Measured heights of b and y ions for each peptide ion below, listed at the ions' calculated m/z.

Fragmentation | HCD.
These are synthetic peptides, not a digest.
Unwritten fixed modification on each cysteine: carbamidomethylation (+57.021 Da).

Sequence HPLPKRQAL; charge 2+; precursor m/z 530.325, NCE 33
235.119,49 [b2+] 348.203,12 [b3+] 356.727,41 [y6++] 461.795,48 [y8++] 464.777,9 [b8++] 487.299,8 [y4+] 712.446,100 [y6+] 825.531,33 [y7+]
922.583,77 [y8+]

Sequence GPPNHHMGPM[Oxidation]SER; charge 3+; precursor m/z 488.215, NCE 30
155.081,28 [b2+] 175.119,5 [y1+] 252.134,1 [b3+] 318.145,6 [y5++] 320.651,1 [b6++] 346.655,3 [y6++] 386.171,4 [b7++] 391.194,2 [y3+]
412.175,3 [y7++] 414.682,1 [b8++] 480.705,8 [y8++] 503.236,1 [b5+] 538.229,1 [y4+] 549.234,18 [y9++] 580.242,1 [b11++] 606.256,11 [y10++]
635.282,5 [y5+] 640.295,4 [b6+] 654.782,100 [y11++] 692.303,16 [y6+] 823.344,15 [y7+] 960.403,12 [y8+] 1097.462,1 [y9+]

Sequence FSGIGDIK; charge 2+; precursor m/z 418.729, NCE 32
147.113,59 [y1+] 235.108,25 [b2+] 260.197,67 [y2+] 292.129,5 [b3+] 375.224,4 [y3+] 432.245,30 [y4+] 545.329,10 [y5+] 602.351,89 [y6+]
689.383,100 [y7+]

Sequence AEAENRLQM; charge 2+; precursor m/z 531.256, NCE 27
150.058,20 [y1+] 201.087,98 [b2+] 272.124,18 [b3+] 278.117,9 [y2+] 336.159,3 [b6++] 391.201,2 [y3+] 392.701,3 [b7++] 395.697,1 [y6++]
401.167,4 [b4+] 431.216,9 [y7++] 456.730,11 [b8++] 495.737,3 [y8++] 515.210,1 [b5+] 547.302,6 [y4+] 661.345,31 [y5+] 671.311,11 [b6+]
784.395,21 [b7+] 790.388,30 [y6+] 861.425,100 [y7+] 912.453,13 [b8+] 990.467,3 [y8+]

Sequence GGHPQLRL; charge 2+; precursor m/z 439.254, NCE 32
115.050,1 [b2+] 132.102,1 [y1+] 252.109,30 [b3+] 288.203,2 [y2+] 313.703,7 [y5++] 349.162,1 [b4+] 382.232,7 [y6++] 401.287,3 [y3+]
410.743,1 [y7++] 477.220,1 [b5+] 529.346,6 [y4+] 590.305,1 [b6+] 626.398,100 [y5+] 746.406,1 [b7+] 763.457,1 [y6+]

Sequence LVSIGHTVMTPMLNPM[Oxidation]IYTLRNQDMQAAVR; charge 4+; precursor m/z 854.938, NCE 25
175.119,11 [y1+] 213.160,23 [b2+] 520.284,9 [b10++] 560.295,11 [y14+++] 568.810,15 [b11++] 634.331,14 [b12++] 641.657,18 [y16+++] 690.873,10 [b13++]
708.404,10 [b7+] 783.396,16 [y13++] 793.397,23 [y20+++] 796.420,9 [b15++] 807.472,16 [b8+] 869.938,7 [b16++] 913.456,15 [y15++] 918.446,7 [y8+]
938.513,24 [b9+] 958.478,9 [b25+++] 961.982,100 [y16++] 1019.004,50 [y17++] 1039.560,50 [b10+] 1075.546,20 [y18++] 1081.545,9 [b29+++] 1189.593,20 [y20++]
1267.654,21 [b12+] 1380.738,13 [b13+] 1494.781,10 [b14+]

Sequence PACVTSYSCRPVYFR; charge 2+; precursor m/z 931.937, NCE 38
169.097,34 [b2+] 175.119,54 [y1+] 322.187,14 [y2+] 329.128,100 [b3+] 428.196,16 [b4+] 485.251,14 [y3+] 529.244,6 [b5+] 542.771,4 [y8++]
616.276,5 [b6+] 667.819,5 [y10++] 681.372,50 [y5+] 847.893,13 [y13++] 883.411,13 [y14++] 1182.503,10 [b10+] 1279.556,8 [b11+] 1334.631,4 [y10+]
1378.624,5 [b12+] 1435.679,5 [y11+] 1688.756,5 [b14+]

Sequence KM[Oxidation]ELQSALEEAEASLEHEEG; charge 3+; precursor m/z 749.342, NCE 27
367.181,12 [b6++] 402.700,15 [b7++] 459.242,22 [b8++] 471.183,68 [y4+] 523.763,47 [b9++] 588.284,100 [b10++] 600.226,42 [y5+] 623.803,59 [b11++]
646.323,68 [b5+] 688.324,39 [b12++] 713.310,44 [y6+] 723.843,17 [b13++] 733.355,19 [b6+] 800.342,93 [y7+] 804.392,92 [b7+] 871.379,90 [y8+]
917.476,77 [b8+] 1000.422,72 [y9+] 1046.519,38 [b9+] 1071.459,39 [y10+] 1175.561,19 [b10+] 1200.501,25 [y11+] 1246.598,17 [b11+]

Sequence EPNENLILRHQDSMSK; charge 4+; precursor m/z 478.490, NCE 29
147.113,24 [y1+] 234.145,13 [y2+] 284.126,2 [y5++] 348.155,2 [y6++] 365.185,3 [y3+] 367.854,3 [y9+++] 405.549,13 [y10+++] 406.219,3 [b10+++]
416.685,2 [y7++] 443.243,3 [y11+++] 452.217,16 [y4+] 481.258,2 [y12+++] 494.735,15 [y8++] 551.277,100 [y9++] 559.939,10 [b14+++] 562.286,8 [y14+++]
567.244,8 [y5+] 584.231,3 [b5+] 607.819,65 [y10++] 608.825,13 [b10++] 664.361,27 [y11++] 695.303,20 [y6+] 721.383,25 [y12++]